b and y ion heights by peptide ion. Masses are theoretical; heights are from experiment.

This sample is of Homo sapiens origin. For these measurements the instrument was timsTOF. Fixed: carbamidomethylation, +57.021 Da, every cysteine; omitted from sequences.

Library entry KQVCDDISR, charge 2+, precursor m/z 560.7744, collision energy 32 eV
257.16[594] "b2"
262.15[696] "y2"
356.23[377] "b3"
375.24[80] "y3"
490.26[427] "y4"
605.29[536] "y5"
746.31[283] "b6"
765.32[753] "y6"
859.40[254] "b7"
864.39[1000] "y7"
992.45[536] "y8"

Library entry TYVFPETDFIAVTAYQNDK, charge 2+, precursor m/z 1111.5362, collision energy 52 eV
364.19[1000] "b3"
511.26[322] "b4"
667.30[356] "y5"
738.34[507] "y6"
838.40[609] "b7"
839.39[356] "y7"

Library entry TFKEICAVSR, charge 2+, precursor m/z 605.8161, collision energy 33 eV
361.22[233] "y3"
377.22[302] "b3"
432.26[322] "y4"
506.26[1000] "b4"
592.29[391] "y5"
619.34[312] "b5"
705.37[129] "y6"
834.41[505] "y7"
962.51[381] "y8"
1109.58[366] "y9"

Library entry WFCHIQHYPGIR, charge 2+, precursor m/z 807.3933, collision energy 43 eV
334.15[578] "b2"
345.22[800] "y3"
442.28[489] "y4"
494.19[1000] "b3"
605.34[956] "y5"
631.24[767] "b4"
742.40[656] "y6"
744.33[755] "b5"
870.46[800] "y7"
983.54[733] "y8"
1172.51[267] "b8"

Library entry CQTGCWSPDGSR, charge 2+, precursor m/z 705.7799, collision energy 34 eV
390.14[488] "b3"
447.17[488] "b4"
531.25[760] "y5"
607.20[341] "b5"
618.28[822] "y6"
793.28[333] "b6"
804.36[791] "y7"
964.39[419] "y8"
1021.42[1000] "y9"
1122.46[612] "y10"

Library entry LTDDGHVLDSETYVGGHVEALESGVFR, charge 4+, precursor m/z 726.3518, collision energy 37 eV
445.19[244] "b4"
478.28[256] "y4"
527.25[1000] "b10++"
565.31[330] "y5"
622.33[615] "y11++"
639.27[311] "b6"
642.29[244] "b12++"
679.35[315] "y13++"
694.35[248] "y6"
728.88[355] "y14++"
738.34[182] "b7"
807.44[226] "y7"
810.41[289] "y15++"
860.94[315] "y16++"
878.47[259] "y8"
966.45[389] "b9"
1007.52[230] "y9"
1053.48[163] "b10"
1083.03[182] "y20++"
1105.02[344] "b21++"
1106.58[256] "y10"
1169.55[33] "b22++"
1182.53[341] "b11"